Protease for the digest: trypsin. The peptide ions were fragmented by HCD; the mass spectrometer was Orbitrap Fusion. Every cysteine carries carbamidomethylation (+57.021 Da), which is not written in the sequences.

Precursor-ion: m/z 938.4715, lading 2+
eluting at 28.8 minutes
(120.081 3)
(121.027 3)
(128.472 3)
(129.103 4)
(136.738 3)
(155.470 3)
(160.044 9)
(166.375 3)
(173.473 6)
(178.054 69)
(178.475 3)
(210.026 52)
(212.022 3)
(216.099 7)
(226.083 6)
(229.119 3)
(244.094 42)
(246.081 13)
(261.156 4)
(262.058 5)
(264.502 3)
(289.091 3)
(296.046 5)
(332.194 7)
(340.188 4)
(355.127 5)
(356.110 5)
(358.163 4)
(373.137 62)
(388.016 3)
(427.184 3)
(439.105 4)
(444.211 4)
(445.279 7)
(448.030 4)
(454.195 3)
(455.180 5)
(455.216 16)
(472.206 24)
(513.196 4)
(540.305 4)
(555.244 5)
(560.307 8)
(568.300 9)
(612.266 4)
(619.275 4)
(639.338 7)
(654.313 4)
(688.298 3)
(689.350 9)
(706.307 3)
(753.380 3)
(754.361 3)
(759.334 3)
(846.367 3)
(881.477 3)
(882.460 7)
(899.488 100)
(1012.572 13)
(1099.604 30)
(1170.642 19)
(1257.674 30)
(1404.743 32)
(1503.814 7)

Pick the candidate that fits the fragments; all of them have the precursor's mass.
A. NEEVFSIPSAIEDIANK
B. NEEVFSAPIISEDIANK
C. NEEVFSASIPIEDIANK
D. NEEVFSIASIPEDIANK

Answer: C

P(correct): 99%
Ion assignments: {"899.488": "y8", "373.137": "b3", "244.094": "b2", "1404.743": "y13", "1099.604": "y10", "1257.674": "y12", "472.206": "b4", "1170.642": "y11", "455.216": "int PIED", "1012.572": "y9", "689.350": "y6", "568.300": "int PIEDI", "560.307": "y5", "445.279": "y4", "332.194": "y3", "216.099": "a2", "639.338": "int PIEDIA", "1503.814": "y14", "882.460": "y8-NH3", "226.083": "b2-H2O", "455.180": "b4-NH3", "356.110": "b3-NH3", "355.127": "b3-H2O", "358.163": "int EEV", "619.275": "b5", "444.211": "a4", "261.156": "y2", "340.188": "int PIE", "129.103": "y1-H2O", "706.307": "b6", "759.334": "b7-H2O", "846.367": "b8-H2O", "229.119": "int EV", "120.081": "imm. F", "688.298": "b6-H2O", "881.477": "y8-H2O", "454.195": "b4-H2O"}